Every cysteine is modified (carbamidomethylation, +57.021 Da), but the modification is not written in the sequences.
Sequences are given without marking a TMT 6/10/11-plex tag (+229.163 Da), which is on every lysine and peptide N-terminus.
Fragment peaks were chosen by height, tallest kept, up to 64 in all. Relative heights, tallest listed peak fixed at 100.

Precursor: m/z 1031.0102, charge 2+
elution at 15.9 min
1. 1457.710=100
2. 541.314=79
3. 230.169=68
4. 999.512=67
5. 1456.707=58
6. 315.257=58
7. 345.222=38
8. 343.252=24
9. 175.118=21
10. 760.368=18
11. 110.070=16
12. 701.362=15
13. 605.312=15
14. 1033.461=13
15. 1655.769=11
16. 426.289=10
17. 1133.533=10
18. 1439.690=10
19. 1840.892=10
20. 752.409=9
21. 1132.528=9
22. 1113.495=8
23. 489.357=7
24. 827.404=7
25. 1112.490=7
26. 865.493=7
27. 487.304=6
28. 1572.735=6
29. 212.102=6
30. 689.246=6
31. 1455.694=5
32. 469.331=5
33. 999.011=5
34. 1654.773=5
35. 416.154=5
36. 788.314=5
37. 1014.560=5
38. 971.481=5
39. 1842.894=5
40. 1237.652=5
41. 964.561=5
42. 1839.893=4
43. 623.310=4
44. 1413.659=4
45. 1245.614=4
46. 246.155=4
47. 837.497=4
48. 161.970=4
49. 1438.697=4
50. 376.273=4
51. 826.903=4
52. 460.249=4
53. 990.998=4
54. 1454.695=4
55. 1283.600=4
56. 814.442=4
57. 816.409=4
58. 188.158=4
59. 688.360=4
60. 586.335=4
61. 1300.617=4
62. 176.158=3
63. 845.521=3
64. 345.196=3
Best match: IM(ox)DPNIVGSEHYDVAR
Probability correct: 99%
Mods: oxidation on M2 | Formula: C86[13C]4H142N23[15N]O29S | Calculated monoisotopic mass: 2060.0200 Da | Share of listed intensity explained: 71% | Observed mass: 2060.006 Da
Fragment assignments: 175.12 [y(1) +R]; 246.16 [y(2) +A]; 345.22 [y(3) +V]; 460.25 [y(4) +D]; 623.31 [y(5) +Y]; 760.37 [y(6) +H]; 1033.46 [y(9) +GSE]; 1132.53 [y(10) +V]; 1245.61 [y(11) +I]; 1456.71 [y(13) +PN]; 343.25 [b(1) +I]; 605.31 [b(3) +M(ox)D]; 816.41 [b(5) +PN]; 1438.70 [b(11)]; 1439.69 [y(13)-17]; 1654.77 [y(15)-64]; 426.29 [b(2)-64]; 541.31 [b(3)-64]; 752.41 [b(5)-64]; 865.49 [b(6)-64]; 964.56 [b(7)-64]; 1237.65 [b(10)-64]; 315.26 [a(1)]; 999.01 [precursor-64^2]; 416.15 [int(HYD)]; 110.07 [immonium H]; 230.17 [intact tag]; 1133.53 [y(10)+i]; 1457.71 [y(13)+i]

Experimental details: Digest: trypsin. Ions fragmented via HCD.